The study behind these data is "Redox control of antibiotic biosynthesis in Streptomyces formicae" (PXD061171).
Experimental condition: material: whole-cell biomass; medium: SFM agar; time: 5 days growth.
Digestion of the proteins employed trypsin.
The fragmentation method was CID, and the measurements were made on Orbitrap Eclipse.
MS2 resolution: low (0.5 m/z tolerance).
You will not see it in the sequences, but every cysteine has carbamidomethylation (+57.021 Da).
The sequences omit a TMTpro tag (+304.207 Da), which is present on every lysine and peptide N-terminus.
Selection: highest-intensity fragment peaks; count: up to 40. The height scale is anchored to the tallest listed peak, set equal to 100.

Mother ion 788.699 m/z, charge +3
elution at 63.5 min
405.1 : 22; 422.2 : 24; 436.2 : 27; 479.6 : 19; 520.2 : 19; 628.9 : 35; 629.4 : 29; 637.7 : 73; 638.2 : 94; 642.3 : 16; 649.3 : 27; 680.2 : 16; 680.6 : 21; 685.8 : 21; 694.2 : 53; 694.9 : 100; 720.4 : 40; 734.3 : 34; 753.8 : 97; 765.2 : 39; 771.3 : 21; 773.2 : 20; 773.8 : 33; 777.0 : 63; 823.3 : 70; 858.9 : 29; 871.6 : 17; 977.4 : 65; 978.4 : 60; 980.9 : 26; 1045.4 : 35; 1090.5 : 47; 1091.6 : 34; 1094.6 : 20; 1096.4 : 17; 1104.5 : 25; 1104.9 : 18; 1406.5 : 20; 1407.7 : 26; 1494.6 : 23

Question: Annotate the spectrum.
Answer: 637.7 = b9++; 823.3 = b12++; 977.4 = y8; 694.2 = b10++; 1090.5 = y9; 720.4 = y6; 1045.4 = b16++; 628.9 = b9-H2O++; 1091.6 = y9 M+1; 734.3 = b3; 858.9 = b13++; 436.2 = b4++; 649.3 = y5; 980.9 = b15++; 405.1 = y3; 685.8 = b10-NH3++ or b10-H2O++; 773.2 = y7-H2O; 1406.5 = y13; 520.2 = y4; 479.6 = b5++

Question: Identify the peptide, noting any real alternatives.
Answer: WQDHSGGSDLWAAEDETR
Est. probability: 0.99

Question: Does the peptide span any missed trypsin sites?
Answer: Zero missed sites.

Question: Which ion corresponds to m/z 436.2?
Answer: The peak at m/z 436.2 belongs to b4++, i.e. the first 4 residues (WQDH), charge 2+.

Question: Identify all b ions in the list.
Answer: b3, b4, b5, b9, b10, b12, b13, b15 and b16.